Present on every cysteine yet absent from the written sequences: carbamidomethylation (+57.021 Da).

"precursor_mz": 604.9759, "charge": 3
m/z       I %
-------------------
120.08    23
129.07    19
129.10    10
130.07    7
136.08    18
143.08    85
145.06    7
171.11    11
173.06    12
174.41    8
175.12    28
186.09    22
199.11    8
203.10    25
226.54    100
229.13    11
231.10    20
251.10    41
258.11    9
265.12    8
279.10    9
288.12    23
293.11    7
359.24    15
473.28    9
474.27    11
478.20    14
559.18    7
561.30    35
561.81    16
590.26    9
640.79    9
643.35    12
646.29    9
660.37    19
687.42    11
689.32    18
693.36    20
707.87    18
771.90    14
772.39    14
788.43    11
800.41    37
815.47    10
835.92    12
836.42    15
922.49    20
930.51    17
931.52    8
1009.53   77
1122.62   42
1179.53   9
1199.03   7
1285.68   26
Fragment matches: [(175.12, "y1"), (693.36, "y5"), (922.49, "y7"), (1009.53, "y8"), (1122.62, "y9"), (561.81, "y9++"), (1285.68, "y10"), (643.35, "y10++"), (707.87, "y11++"), (771.90, "y13++"), (800.41, "y14++"), (835.92, "y15++"), (143.08, "b2"), (129.07, "internal AG"), (186.09, "internal AGG"), (258.11, "internal GAE"), (265.12, "internal EY-CO"), (293.11, "internal EY"), (120.08, "immonium F"), (136.08, "immonium Y"), (836.42, "y15++ isotope")]
Candidates:
* AAAGGAEYISTKEELFR	very strong
Calculated monoisotopic mass: 1811.9054 Da
Matched intensity: 50%
Backbone bonds with an ion: 10 of 16
Stretches of unproven order: G5-A6, T11-K12, E13-F16

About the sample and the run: Sampled organism(s): Fomitopsis pinicola. Proteins were cut into peptides with trypsin. Analysis was carried out on Orbitrap Exploris 480.